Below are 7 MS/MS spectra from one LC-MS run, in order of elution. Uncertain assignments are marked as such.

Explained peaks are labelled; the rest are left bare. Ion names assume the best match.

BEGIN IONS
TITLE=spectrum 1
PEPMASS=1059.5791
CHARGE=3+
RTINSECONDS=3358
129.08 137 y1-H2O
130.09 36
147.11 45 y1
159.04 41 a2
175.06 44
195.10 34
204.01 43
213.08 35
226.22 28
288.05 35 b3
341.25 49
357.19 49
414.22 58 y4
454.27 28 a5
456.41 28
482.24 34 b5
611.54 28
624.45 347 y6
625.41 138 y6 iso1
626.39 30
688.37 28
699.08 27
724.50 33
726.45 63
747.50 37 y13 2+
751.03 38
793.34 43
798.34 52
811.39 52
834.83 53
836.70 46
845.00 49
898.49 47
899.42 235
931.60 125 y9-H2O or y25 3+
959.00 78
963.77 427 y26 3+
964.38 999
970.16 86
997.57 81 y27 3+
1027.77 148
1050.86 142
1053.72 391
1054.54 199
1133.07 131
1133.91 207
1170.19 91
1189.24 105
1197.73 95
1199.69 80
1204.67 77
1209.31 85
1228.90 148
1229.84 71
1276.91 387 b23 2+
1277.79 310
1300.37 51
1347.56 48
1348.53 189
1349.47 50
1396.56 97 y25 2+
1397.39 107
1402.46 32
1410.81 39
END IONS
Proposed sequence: EGTPPPPPPPRDLTETYKPRPLDPLGPLK at M+1 (0.90)

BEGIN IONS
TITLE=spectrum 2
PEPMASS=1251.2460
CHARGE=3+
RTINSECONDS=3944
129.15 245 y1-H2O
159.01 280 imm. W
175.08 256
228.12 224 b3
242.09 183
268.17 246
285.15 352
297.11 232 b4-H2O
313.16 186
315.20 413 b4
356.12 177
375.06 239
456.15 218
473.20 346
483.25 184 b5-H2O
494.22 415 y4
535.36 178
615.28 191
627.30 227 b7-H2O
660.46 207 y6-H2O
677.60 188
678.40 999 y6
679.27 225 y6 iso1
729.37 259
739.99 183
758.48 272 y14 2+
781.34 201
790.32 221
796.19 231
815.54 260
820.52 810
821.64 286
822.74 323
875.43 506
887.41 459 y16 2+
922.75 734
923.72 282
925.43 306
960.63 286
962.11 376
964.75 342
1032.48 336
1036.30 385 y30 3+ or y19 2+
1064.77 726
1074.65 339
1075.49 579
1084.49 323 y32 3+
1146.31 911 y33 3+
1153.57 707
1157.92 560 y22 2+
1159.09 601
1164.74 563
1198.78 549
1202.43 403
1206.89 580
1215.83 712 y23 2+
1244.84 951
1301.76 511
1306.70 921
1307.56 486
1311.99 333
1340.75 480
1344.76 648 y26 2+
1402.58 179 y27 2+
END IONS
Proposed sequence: GGLSWGSTDSDSGNDSGVNLAEERQ[Deamidated]PSSPALPSPYSK at M+1 (0.45); else GGLSWGSTDSDSGNDSGVNLAEERQPSSPALPSPYSK at M+2 (0.35); else GGLSWGSTDSDSGNDSGVN[Deamidated]LAEERQPSSPALPSPYSK at M+1 (0.10); else another sequence or form (0.10)
The extra dalton could be deamidation or an isotope peak.

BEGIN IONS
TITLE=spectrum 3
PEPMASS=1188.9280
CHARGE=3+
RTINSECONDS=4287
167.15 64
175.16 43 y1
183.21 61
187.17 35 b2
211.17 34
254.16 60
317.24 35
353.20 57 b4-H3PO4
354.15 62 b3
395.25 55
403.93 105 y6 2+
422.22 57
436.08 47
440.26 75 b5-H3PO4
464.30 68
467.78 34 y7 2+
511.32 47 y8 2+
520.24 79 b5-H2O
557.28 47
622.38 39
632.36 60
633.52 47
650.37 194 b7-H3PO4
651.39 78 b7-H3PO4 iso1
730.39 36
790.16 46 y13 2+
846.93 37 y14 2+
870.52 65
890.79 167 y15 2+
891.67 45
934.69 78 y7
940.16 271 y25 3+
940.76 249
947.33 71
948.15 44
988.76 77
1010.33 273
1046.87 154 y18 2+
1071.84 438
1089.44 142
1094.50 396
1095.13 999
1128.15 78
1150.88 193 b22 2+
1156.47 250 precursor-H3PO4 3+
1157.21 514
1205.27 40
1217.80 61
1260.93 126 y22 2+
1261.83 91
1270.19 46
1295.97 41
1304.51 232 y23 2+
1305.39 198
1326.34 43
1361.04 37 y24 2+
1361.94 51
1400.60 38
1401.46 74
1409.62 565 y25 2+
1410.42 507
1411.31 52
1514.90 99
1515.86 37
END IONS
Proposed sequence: SVS[Phospho]PSPLPLSSNNIAQISNGQQLMSQPQLHRR (0.80); else SVSPS[Phospho]PLPLSSNNIAQISNGQQLMSQPQLHRR (0.15)
Same sequence; the site is what is uncertain.

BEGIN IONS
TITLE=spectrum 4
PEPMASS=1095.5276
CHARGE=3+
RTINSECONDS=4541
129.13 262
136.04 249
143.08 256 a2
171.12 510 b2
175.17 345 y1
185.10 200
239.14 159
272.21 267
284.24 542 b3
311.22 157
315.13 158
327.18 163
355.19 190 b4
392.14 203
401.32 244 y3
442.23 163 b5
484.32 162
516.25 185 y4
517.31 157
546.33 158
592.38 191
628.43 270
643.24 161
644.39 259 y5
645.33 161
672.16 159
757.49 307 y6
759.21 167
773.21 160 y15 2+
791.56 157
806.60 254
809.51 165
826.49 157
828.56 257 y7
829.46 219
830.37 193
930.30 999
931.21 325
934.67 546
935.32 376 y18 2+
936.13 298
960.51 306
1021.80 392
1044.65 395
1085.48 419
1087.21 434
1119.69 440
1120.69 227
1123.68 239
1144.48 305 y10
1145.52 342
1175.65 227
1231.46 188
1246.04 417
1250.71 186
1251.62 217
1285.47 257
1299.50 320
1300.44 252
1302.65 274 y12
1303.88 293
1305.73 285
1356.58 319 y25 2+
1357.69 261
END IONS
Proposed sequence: AVLASMDNENMHTPDIGGQGTTSQAIQDIIR at M+1 (0.70); else AVLASMDNENMHTPDIGGQGTTSQ[Deamidated]AIQDIIR (0.10); else another sequence or form (0.20)
The extra dalton could be deamidation or an isotope peak.

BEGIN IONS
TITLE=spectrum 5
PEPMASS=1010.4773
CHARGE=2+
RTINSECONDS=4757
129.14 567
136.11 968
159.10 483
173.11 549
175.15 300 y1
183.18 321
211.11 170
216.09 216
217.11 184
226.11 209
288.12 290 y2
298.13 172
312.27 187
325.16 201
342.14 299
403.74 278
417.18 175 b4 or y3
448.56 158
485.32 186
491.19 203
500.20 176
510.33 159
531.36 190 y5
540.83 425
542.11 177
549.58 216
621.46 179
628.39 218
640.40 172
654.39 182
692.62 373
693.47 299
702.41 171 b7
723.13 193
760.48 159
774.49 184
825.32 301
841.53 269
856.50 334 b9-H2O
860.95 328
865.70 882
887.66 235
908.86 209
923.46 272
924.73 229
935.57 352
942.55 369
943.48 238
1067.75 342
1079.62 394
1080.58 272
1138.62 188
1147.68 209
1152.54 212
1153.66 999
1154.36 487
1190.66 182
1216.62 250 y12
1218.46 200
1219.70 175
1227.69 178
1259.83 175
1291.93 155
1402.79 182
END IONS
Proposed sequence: ESEASTPTATEAEALGGELR at M+1 (0.35); else KLEEEEEAEETRNQER at M+1 (0.10); else another sequence or form (0.55)
More than one peptide fits the precursor and some of the fragments.

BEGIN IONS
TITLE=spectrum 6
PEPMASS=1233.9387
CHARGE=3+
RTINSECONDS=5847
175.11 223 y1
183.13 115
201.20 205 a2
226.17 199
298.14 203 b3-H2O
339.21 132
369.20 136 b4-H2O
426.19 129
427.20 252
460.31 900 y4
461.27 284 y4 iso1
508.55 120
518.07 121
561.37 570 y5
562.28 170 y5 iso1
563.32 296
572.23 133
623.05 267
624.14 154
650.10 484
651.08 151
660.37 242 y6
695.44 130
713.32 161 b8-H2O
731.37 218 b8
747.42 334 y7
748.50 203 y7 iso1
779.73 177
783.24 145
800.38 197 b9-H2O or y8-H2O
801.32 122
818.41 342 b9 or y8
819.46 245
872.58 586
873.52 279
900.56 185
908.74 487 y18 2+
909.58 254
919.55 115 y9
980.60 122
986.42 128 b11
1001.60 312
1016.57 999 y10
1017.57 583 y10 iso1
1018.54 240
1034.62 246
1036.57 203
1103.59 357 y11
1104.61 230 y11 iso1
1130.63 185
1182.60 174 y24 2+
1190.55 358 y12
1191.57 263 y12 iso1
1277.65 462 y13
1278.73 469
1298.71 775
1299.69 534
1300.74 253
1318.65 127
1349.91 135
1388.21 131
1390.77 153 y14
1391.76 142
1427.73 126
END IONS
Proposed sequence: DISASEGASPASLM[Oxidation]AMGTTSPQLSLSSSPTASVTPSTR at M+3 (0.65); else DISASEGASPASLMAM[Oxidation]GTTSPQLSLSSSPTASVTPSTR at M+3 (0.25)
Same sequence; the site is what is uncertain.

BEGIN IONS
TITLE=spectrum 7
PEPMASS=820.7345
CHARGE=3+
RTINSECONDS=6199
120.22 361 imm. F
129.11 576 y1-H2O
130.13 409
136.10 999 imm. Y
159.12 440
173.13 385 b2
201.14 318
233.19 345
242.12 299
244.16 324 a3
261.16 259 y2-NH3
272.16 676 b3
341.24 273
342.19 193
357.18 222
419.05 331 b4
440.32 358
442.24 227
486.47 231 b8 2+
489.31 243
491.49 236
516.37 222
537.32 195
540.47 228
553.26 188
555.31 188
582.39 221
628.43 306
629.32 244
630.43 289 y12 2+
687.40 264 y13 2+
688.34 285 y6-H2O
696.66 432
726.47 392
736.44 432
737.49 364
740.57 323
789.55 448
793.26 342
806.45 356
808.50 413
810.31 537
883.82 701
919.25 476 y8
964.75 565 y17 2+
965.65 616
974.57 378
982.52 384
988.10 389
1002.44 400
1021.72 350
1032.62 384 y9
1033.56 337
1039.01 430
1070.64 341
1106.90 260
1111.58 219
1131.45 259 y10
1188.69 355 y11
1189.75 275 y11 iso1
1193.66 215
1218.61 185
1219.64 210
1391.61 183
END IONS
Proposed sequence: DGVFLYFEDNAGVIVNNKGEMK at M+1 (0.60); else DGVFLYFEDN[Deamidated]AGVIVNNKGEMK (0.25); else another sequence or form (0.15)
The extra dalton could be deamidation or an isotope peak.

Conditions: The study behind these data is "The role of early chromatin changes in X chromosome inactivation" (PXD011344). Sample origin: Mus musculus. Conditions of this sample: strain: TX1072 female embryonic stem cell line or derived clone; material: embryonic stem cell nuclear extract; extract: anti-FLAG immunoprecipitation, on-bead digest. Digest: trypsin. Fragmentation: HCD; instrument: Orbitrap Fusion. Fragment tolerance: 0.5 m/z.